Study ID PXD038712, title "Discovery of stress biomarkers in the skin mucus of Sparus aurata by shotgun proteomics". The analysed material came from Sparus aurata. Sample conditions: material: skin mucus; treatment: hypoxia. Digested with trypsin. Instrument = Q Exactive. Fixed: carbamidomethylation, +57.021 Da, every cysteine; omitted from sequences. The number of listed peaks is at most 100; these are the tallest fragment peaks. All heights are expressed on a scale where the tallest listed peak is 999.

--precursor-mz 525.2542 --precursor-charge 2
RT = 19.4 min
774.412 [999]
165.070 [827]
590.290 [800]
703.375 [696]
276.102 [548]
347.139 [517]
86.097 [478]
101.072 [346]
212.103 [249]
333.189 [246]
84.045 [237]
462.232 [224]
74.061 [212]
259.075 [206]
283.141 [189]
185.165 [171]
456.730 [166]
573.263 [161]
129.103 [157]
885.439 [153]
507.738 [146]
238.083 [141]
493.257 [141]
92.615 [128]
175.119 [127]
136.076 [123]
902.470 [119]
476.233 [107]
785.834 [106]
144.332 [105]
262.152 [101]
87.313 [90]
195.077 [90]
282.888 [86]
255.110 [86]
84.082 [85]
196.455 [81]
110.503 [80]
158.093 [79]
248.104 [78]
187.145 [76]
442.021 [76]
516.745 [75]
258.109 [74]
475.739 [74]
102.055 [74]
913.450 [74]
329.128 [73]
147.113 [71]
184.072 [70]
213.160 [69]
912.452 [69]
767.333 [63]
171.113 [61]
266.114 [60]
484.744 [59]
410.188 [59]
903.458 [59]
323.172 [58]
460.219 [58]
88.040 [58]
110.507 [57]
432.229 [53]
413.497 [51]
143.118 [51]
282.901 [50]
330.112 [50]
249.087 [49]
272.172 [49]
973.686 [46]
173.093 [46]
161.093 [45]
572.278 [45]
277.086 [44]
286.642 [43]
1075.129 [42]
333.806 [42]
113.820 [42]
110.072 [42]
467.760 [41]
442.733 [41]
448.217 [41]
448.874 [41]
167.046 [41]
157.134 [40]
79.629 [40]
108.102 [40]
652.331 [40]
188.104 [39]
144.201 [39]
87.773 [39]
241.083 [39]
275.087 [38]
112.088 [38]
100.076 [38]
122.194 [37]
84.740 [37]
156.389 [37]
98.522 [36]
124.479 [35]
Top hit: M(+15.99)QAIQEASR
ID confidence: 99%
Other candidates: none in contention
Formula: C41H72N14O16S
Intensity explained: 57%
Bonds covered: 8 of 8
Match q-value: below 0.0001
Species: Sparus aurata
Order not fixed by the main ion series: none
Peaks accounted for: 84.045 [imm. E-H2O]; 86.097 [imm. L/I]; 101.072 [imm. Q]; 102.055 [imm. E]; 112.088 [imm. R-NH3]; 158.093 [y1-NH3]; 175.119 [y1]; 212.103 [b2-CH4SO]; 248.104 [a2]; 258.109 [internal-QE]; 259.075 [b2-NH3]; 262.152 [y2]; 276.102 [b2]; 283.141 [b3-CH4SO]; 286.642 [y5-H2O++]; 329.128 [b3-H2O]; 330.112 [b3-NH3]; 333.189 [y3]; 347.139 [b3]; 432.229 [a4]; 442.733 [y8-H2O++]; 460.219 [b4]; 462.232 [y4]; 493.257 [p-CH4SO++]; 516.745 [p-NH3++]; 572.278 [y5-H2O]; 573.263 [y5-NH3]; 590.290 [y5]; 703.375 [y6]; 774.412 [y7]; 885.439 [y8-NH3]; 902.470 [y8]